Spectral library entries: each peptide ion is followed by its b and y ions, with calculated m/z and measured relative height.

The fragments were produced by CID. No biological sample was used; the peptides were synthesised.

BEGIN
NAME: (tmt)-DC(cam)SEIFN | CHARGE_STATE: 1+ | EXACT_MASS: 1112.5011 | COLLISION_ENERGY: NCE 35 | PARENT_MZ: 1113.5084
mass=345.20, height=5 [b_1]
mass=505.23, height=7 [b_2]
mass=592.26, height=11 [b_3]
mass=721.30, height=100 [b_4]
mass=834.39, height=93 [b_5]
mass=981.45, height=88 [b_6]
END

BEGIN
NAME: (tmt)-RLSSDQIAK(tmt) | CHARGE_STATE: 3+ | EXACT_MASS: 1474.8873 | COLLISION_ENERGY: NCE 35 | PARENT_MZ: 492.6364
mass=293.70, height=2 [b_3^2+]
mass=337.21, height=2 [b_4^2+]
mass=344.73, height=2 [y_4^2+]
mass=376.28, height=15 [y_1]
mass=386.27, height=5 [b_1]
mass=394.73, height=100 [b_5^2+]
mass=402.24, height=2 [y_5^2+]
mass=445.76, height=5 [y_6^2+]
mass=447.31, height=28 [y_2]
mass=458.76, height=21 [b_6^2+]
mass=515.30, height=14 [b_7^2+]
mass=545.82, height=2 [y_8^2+]
mass=550.82, height=6 [b_8^2+]
mass=560.40, height=8 [y_3]
mass=586.39, height=2 [b_3]
mass=673.42, height=11 [b_4]
mass=688.46, height=31 [y_4]
mass=788.45, height=2 [b_5]
mass=916.50, height=2 [b_6]
END

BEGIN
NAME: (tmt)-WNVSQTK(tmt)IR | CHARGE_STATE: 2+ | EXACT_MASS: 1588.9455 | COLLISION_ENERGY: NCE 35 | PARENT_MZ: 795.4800
mass=288.20, height=4 [y_2]
mass=416.25, height=38 [b_1]
mass=530.29, height=61 [b_2]
mass=530.84, height=19 [y_7^2+]
mass=587.86, height=9 [y_8^2+]
mass=629.36, height=51 [b_3]
mass=645.46, height=18 [y_3]
mass=651.88, height=48 [b_7^2+]
mass=708.42, height=87 [b_8^2+]
mass=716.39, height=70 [b_4]
mass=746.51, height=38 [y_4]
mass=844.45, height=19 [b_5]
mass=874.57, height=18 [y_5]
mass=945.50, height=9 [b_6]
mass=961.60, height=100 [y_6]
mass=1060.67, height=39 [y_7]
mass=1174.71, height=87 [y_8]
mass=1302.76, height=22 [b_7]
mass=1415.84, height=52 [b_8]
END

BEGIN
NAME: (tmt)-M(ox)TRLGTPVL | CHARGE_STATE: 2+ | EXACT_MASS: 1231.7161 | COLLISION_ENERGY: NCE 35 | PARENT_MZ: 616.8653
mass=231.17, height=17 [y_2]
mass=328.22, height=12 [y_3]
mass=377.21, height=3 [b_1]
mass=402.73, height=1 [b_5^2+]
mass=428.77, height=2 [y_8^2+]
mass=429.27, height=5 [y_4]
mass=453.26, height=10 [b_6^2+]
mass=478.25, height=6 [b_2]
mass=486.29, height=15 [y_5]
mass=501.78, height=13 [b_7^2+]
mass=551.32, height=100 [b_8^2+]
mass=599.38, height=32 [y_6]
mass=634.35, height=4 [b_3]
mass=747.44, height=4 [b_4]
mass=755.48, height=8 [y_7]
mass=804.46, height=1 [b_5]
mass=856.53, height=6 [y_8]
mass=905.51, height=9 [b_6]
mass=1002.56, height=7 [b_7]
END

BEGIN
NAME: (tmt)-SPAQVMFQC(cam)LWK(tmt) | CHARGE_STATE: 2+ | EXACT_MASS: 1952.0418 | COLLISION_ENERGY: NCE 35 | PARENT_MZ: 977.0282
mass=317.20, height=27 [b_1]
mass=376.28, height=49 [y_1]
mass=414.26, height=1 [b_2]
mass=485.29, height=16 [b_3]
mass=562.36, height=63 [y_2]
mass=613.35, height=67 [b_4]
mass=621.32, height=1 [y_7^2+]
mass=675.44, height=33 [y_3]
mass=712.42, height=67 [b_5]
mass=734.89, height=2 [y_9^2+]
mass=770.40, height=1 [y_10^2+]
mass=818.93, height=29 [y_11^2+]
mass=835.47, height=63 [y_4]
mass=843.46, height=59 [b_6]
mass=963.53, height=38 [y_5]
mass=990.53, height=23 [b_7]
mass=1110.60, height=75 [y_6]
mass=1118.59, height=35 [b_8]
mass=1241.64, height=100 [y_7]
mass=1278.62, height=17 [b_9]
mass=1340.71, height=44 [y_8]
mass=1391.70, height=25 [b_10]
mass=1468.76, height=13 [y_9]
mass=1539.80, height=5 [y_10]
mass=1577.78, height=23 [b_11]
mass=1636.85, height=69 [y_11]
END

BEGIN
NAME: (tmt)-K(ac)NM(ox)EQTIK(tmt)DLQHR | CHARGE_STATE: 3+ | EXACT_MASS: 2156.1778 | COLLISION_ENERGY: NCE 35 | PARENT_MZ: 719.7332
mass=312.18, height=3 [y_2]
mass=400.28, height=7 [b_1]
mass=440.24, height=3 [y_3]
mass=459.73, height=1 [b_5^2+]
mass=513.31, height=4 [y_6^2+]
mass=514.32, height=6 [b_2]
mass=553.32, height=70 [y_4]
mass=569.85, height=6 [y_7^2+]
mass=620.37, height=6 [y_8^2+]
mass=661.35, height=4 [b_3]
mass=668.35, height=10 [y_5]
mass=684.40, height=27 [y_9^2+]
mass=745.43, height=6 [b_8^2+]
mass=748.92, height=5 [y_10^2+]
mass=790.40, height=9 [b_4]
mass=802.94, height=100 [b_9^2+]
mass=822.44, height=2 [y_11^2+]
mass=859.48, height=5 [b_10^2+]
mass=879.46, height=10 [y_12^2+]
mass=918.46, height=2 [b_5]
mass=923.51, height=18 [b_11^2+]
mass=992.04, height=30 [b_12^2+]
mass=1019.50, height=2 [b_6]
mass=1025.61, height=4 [y_6]
mass=1132.59, height=1 [b_7]
mass=1138.69, height=1 [y_7]
END